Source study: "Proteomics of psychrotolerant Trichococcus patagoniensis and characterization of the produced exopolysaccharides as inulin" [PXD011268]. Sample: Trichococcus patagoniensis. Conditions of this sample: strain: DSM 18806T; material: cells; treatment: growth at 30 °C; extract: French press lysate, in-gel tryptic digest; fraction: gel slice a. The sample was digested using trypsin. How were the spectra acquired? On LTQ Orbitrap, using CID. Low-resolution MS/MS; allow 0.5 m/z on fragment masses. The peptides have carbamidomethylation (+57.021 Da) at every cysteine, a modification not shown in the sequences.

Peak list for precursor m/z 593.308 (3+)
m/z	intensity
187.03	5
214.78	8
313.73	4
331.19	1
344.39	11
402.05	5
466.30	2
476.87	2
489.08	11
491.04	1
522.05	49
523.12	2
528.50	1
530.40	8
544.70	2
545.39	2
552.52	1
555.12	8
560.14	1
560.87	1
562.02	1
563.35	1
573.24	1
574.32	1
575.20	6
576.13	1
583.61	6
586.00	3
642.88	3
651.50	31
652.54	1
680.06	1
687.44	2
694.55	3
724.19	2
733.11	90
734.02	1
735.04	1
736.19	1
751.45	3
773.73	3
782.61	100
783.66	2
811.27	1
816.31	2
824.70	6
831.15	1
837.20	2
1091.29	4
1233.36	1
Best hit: DVVYIEKEDNLERR
Probability: 99%
Runners-up: none in contention
Modified residues: none
Formula: C76H124N22O27
Share of listed intensity explained: 80%
Backbone bonds with an ion: 5 of 13
Protein match: Isoleucine--tRNA ligase (ileS, A0A2T5IR36)
Protein positions: 724-737
Fragment matches:
187.03	5	a2
214.78	8	b2
313.73	4	none
331.19	1	none
344.39	11	y5^2
402.05	5	none
466.30	2	none
476.87	2	b4
489.08	11	b8^2 or y11^3
491.04	1	none
522.05	49	y12^3
523.12	2	none
528.50	1	none
530.40	8	y8^2
544.70	2	none
545.39	2	none
552.52	1	none
555.12	8	y4-H2O or y13^3
560.14	1	none
560.87	1	none
562.02	1	none
563.35	1	none
573.24	1	none
574.32	1	none
575.20	6	none
576.13	1	none
583.61	6	none
586.00	3	none
642.88	3	none
651.50	31	y10^2
652.54	1	none
680.06	1	none
687.44	2	none
694.55	3	none
724.19	2	none
733.11	90	y11^2
734.02	1	none
735.04	1	none
736.19	1	none
751.45	3	none
773.73	3	none
782.61	100	y12^2
783.66	2	none
811.27	1	none
816.31	2	none
824.70	6	none
831.15	1	none
837.20	2	none
1091.29	4	b9
1233.36	1	none